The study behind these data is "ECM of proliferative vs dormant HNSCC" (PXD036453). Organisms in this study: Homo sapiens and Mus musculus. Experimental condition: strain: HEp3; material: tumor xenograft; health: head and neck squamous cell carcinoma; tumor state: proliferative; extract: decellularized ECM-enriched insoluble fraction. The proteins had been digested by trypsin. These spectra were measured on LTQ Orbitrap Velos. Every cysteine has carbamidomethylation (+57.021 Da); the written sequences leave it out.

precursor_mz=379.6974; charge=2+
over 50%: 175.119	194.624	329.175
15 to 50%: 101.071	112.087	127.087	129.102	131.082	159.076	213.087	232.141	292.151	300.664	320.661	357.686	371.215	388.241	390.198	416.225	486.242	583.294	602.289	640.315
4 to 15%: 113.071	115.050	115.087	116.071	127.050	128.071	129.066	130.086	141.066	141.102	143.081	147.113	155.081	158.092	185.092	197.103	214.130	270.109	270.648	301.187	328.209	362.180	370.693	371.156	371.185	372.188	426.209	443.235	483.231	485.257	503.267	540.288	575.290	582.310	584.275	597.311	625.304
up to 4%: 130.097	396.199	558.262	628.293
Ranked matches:
1. RADSPGR | possible
Neutral mass: 757.380 Da
Fragment ions: 112.09 (Imm-R-NH3); 158.09 (y1-NH3); 175.12 (y1); 214.13 (y2-H2O); 232.14 (y2); 370.69 (precursor-H2O^2); 371.19 (precursor-NH3^2); 416.23 (y4); 584.28 (b6); 602.29 (y6)